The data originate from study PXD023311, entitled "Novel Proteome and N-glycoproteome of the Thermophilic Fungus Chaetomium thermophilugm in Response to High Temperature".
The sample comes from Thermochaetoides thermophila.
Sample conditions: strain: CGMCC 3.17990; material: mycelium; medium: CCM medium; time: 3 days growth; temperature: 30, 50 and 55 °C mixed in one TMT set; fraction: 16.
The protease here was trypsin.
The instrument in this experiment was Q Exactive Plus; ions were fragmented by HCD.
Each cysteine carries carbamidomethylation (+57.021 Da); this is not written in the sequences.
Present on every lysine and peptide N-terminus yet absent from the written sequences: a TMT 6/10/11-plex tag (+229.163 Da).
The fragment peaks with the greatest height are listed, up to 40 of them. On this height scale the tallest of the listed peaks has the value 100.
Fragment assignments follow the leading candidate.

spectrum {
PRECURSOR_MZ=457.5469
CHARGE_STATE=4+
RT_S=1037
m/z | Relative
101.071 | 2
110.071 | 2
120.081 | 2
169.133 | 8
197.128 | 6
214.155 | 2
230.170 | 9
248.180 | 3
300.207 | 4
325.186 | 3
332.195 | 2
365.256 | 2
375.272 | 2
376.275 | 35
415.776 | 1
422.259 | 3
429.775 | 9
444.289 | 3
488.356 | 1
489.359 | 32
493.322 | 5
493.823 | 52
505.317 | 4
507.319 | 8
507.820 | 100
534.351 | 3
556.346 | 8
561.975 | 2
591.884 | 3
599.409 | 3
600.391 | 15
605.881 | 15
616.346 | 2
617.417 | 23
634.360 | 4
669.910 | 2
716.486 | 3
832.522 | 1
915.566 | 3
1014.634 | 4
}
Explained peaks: y1 +K = 376.28, y2 +L = 489.36, y3 +Q = 617.42, y4 +V = 716.49, b3^2 +AKA = 365.26, b4^2 +E = 429.78, b5 +G = 915.57, b6 +V = 1014.63, b6^2 = 507.82, b7^2 +P = 556.35, b8^2 +V = 605.88, b9^2 +Q = 669.91, y3-H2O = 599.41, y3-NH3 = 600.39, int(VP-CO) = 169.13, int(VP) = 197.13, int(PVQ) = 325.19, imm(Q) = 101.07, whole tag = 230.17
Peptide: AKAEGVPVQLK, secure
Formula: C75[13C]12H150N17[15N]3O21; Calculated mass: 1826.1598 Da; Backbone bonds with an ion: 8 of 10; Taxon: Chaetomium thermophilum; Neutral mass: 1826.158 Da; Order taken from the database: A1-A3